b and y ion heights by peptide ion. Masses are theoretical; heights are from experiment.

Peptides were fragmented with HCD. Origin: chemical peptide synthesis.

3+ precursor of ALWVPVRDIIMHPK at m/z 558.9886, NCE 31
147.113 -> 3 = y1; 185.128 -> 15 = b2; 244.166 -> 31 = y2; 371.208 -> 11 = b3; 381.224 -> 3 = y3; 470.276 -> 2 = b4; 512.265 -> 2 = y4; 554.818 -> 1 = y9++
567.329 -> 1 = b5; 603.345 -> 100 = y10++; 625.349 -> 2 = y5; 652.879 -> 40 = y11++; 716.400 -> 1 = b12++; 738.433 -> 1 = y6; 745.919 -> 94 = y12++; 802.461 -> 2 = y13++
853.460 -> 1 = y7; 937.525 -> 1 = b8; 1050.609 -> 1 = b9; 1205.682 -> 2 = y10

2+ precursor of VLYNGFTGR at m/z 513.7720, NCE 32
175.119 -> 13 = y1; 213.160 -> 25 = b2; 232.140 -> 3 = y2; 333.188 -> 7 = y3; 407.696 -> 1 = y7++; 464.238 -> 1 = y8++; 480.257 -> 5 = y4; 537.278 -> 33 = y5
651.321 -> 51 = y6; 814.384 -> 100 = y7; 927.468 -> 13 = y8

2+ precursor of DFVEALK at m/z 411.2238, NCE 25
147.113 -> 6 = y1; 260.197 -> 6 = y2; 263.103 -> 28 = b2; 280.176 -> 2 = y5++; 331.234 -> 10 = y3; 353.710 -> 5 = y6++; 362.171 -> 3 = b3; 460.277 -> 35 = y4
491.214 -> 1 = b4; 559.345 -> 100 = y5; 562.251 -> 1 = b5; 706.413 -> 2 = y6

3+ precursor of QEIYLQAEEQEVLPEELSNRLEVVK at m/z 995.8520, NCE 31
147.113 -> 20 = y1; 246.181 -> 12 = y2; 258.108 -> 33 = b2; 345.250 -> 8 = y3; 371.193 -> 67 = b3; 534.256 -> 36 = b4; 647.340 -> 11 = b5; 706.891 -> 41 = y12++
763.433 -> 20 = y13++; 775.398 -> 10 = b6; 877.488 -> 14 = y15++; 941.518 -> 13 = y16++; 1006.039 -> 25 = y17++; 1070.560 -> 33 = y18++; 1106.079 -> 63 = y19++; 1170.108 -> 44 = y20++
1226.650 -> 42 = y21++; 1308.182 -> 30 = y22++; 1364.724 -> 11 = y23++; 1412.774 -> 100 = y12; 1525.858 -> 32 = y13; 1624.927 -> 13 = y14

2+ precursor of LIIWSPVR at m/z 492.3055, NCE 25
175.119 -> 2 = y1; 227.175 -> 68 = b2; 274.187 -> 1 = y2; 322.679 -> 1 = y5++; 340.259 -> 11 = b3; 371.240 -> 8 = y3; 379.221 -> 26 = y6++; 435.763 -> 1 = y7++
458.272 -> 43 = y4; 526.339 -> 3 = b4; 613.371 -> 1 = b5; 644.352 -> 73 = y5; 757.436 -> 100 = y6; 809.492 -> 1 = b7; 870.520 -> 5 = y7

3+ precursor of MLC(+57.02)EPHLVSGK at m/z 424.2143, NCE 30
147.113 -> 16 = y1; 204.134 -> 11 = y2; 245.132 -> 10 = b2; 291.166 -> 30 = y3; 320.692 -> 16 = y6++; 369.219 -> 39 = y7++; 390.235 -> 21 = y4; 405.162 -> 2 = b3
503.319 -> 26 = y5; 513.755 -> 35 = y9++; 570.298 -> 16 = y10++; 640.378 -> 19 = y6; 737.430 -> 100 = y7; 866.473 -> 13 = y8; 881.401 -> 1 = b7; 1026.504 -> 7 = y9

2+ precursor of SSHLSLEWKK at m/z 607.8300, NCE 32
147.113 -> 58 = y1; 175.071 -> 5 = b2; 275.208 -> 29 = y2; 312.130 -> 89 = b3; 425.214 -> 33 = b4; 461.287 -> 31 = y3; 512.246 -> 12 = b5; 520.798 -> 100 = y8++
564.314 -> 16 = y9++; 590.330 -> 15 = y4; 625.330 -> 9 = b6; 703.414 -> 13 = y5; 754.373 -> 41 = b7; 790.446 -> 77 = y6; 903.530 -> 59 = y7; 940.452 -> 18 = b8
1040.589 -> 7 = y8; 1068.547 -> 6 = b9